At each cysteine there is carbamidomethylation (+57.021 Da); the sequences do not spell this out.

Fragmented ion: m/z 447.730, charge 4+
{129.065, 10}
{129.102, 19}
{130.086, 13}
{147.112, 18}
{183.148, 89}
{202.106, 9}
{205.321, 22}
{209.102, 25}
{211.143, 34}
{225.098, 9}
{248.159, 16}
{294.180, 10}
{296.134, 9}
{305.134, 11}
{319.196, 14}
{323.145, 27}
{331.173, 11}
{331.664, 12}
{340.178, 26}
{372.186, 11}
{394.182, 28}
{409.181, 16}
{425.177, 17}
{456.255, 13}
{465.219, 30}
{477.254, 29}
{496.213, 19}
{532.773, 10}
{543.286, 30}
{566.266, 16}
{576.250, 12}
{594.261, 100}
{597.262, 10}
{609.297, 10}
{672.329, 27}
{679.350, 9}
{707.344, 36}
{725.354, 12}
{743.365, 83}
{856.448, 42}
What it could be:
1. GQHAAEIQPLAQ[Deamidated]SHATK (confidence 0.99)
Modified residues: deamidation on Q12
Elemental formula: C76H122N24O26
Monoisotopic mass: 1786.8962 Da
Matched intensity: 85%
Backbone bonds with an ion: 14 of 16
Taxon: Mus musculus
Residues whose order the peaks leave open: G1-H3
Labelled peaks: y1-H2O = 129.102; y1-NH3 = 130.086; y1 = 147.112; internal-PL-CO = 183.148; internal-HA = 209.102; internal-PL = 211.143; internal-SH = 225.098; y2 = 248.159; internal-SHA = 296.134; b3-H2O = 305.134; y3 = 319.196; b3 = 323.145; y7++ = 372.186; b4 = 394.182; internal-HAAE = 409.181; internal-AQ[Deamidated]SH = 425.177; y4 = 456.255; b5 = 465.219; y9++ = 477.254; y10-NH3++ = 532.773; y5 = 543.286; a6 = 566.266; b6-H2O = 576.250; b6 = 594.261; y6 = 672.329; a7 = 679.350; b7 = 707.344; y7-H2O = 725.354; y7 = 743.365; y8 = 856.448

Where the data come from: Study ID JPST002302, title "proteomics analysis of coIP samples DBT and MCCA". Sample from Mus musculus. Sample conditions: genotype: wild type; treatment: anti-DBT antibody pull-down. Proteins were cut into peptides with trypsin. The instrument in this experiment was Q Exactive; ions were fragmented by HCD.